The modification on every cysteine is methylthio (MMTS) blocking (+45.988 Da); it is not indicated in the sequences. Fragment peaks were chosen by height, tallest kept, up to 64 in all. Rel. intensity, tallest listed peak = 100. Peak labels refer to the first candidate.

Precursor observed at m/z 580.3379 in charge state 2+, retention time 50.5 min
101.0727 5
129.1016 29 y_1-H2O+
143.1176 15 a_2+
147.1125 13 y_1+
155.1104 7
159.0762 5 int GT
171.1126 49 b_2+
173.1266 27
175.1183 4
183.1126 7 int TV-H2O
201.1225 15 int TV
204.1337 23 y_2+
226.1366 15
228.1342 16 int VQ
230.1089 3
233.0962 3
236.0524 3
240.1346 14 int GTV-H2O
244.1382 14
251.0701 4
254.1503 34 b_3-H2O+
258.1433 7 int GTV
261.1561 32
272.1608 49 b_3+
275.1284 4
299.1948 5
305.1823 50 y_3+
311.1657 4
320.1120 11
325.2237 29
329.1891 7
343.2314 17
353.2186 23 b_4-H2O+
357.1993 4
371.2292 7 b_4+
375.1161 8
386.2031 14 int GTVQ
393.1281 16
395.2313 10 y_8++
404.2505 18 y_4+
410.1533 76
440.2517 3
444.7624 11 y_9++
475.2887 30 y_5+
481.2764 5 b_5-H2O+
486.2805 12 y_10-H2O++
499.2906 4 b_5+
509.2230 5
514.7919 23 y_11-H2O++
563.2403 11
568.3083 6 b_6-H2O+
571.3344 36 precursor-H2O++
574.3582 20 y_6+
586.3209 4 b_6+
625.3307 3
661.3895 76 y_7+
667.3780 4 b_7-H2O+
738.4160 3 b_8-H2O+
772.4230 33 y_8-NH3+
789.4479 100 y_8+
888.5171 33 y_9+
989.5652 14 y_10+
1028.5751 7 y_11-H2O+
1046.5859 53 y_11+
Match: IGTVQSVAVTGK - near certain
Explained intensity: 73%
Cleavages seen: 11 of 11
Protein: Transthyretin-like family protein (HPBE_LOCUS12857, A0A183FWM6)
Stretches of unproven order: none

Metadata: Sample organism: Heligmosomoides polygyrus bakeri. Sample conditions: material: excretory-secretory products; time: L4 stage (6 days post infection). The digest was prepared with trypsin. The instrument was LTQ Orbitrap Elite.